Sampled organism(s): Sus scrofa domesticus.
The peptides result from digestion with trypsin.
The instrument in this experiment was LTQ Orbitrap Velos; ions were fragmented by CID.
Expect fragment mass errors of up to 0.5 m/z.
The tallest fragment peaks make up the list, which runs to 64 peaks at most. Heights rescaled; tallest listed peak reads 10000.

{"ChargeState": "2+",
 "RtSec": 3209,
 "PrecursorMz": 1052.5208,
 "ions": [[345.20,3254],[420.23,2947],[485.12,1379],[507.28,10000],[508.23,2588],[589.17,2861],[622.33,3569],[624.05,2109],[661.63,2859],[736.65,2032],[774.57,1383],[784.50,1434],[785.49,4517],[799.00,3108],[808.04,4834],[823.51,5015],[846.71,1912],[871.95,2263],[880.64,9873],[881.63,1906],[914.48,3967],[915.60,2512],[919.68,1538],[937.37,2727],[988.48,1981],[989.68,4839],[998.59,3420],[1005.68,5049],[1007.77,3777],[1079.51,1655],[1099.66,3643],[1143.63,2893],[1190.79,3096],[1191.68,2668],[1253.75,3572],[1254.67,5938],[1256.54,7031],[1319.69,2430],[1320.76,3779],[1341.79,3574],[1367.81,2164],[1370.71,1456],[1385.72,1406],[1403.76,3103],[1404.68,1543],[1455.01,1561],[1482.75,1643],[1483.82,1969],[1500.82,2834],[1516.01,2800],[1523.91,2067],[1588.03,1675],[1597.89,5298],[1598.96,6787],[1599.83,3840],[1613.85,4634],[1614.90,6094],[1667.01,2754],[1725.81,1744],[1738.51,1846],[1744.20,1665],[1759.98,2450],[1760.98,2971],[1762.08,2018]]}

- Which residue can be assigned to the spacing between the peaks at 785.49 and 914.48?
  Gap: 128.99 | Match: glutamate (E) | Residue mass: 129.04

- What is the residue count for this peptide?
  Residue count: 17.

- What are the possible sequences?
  {"C[+57.0215]ALPFIFRGKEYDSC[+57.0215]IK": "near certain"}

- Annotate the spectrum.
    420.23 y3
  507.28 y4
  622.33 y5
  785.49 y6
  914.48 y7
  1099.66 y9
  1516.01 y12
  1759.98 y14
  880.64 y14(2+)
  937.37 y15(2+)
  345.20 b3
  589.17 b5
  1005.68 b8
  1190.79 b10
  1319.69 b11
  1482.75 b12
  1597.89 b13
  1385.72 y11-17
  988.48 b8-17
  1667.01 b14-18
  508.23 y4 M+1
  915.60 y7 M+1
  1191.68 b10 M+1
  1760.98 y14 M+1

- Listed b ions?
  b3, b5, b8, b10, b11, b12 and b13.

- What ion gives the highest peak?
  m/z 507.28 is y4: the last 4 residues (SCIK), charge 1+.

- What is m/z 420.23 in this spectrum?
  What appears at m/z 420.23 is y3, namely the last 3 residues (CIK), charge 1+.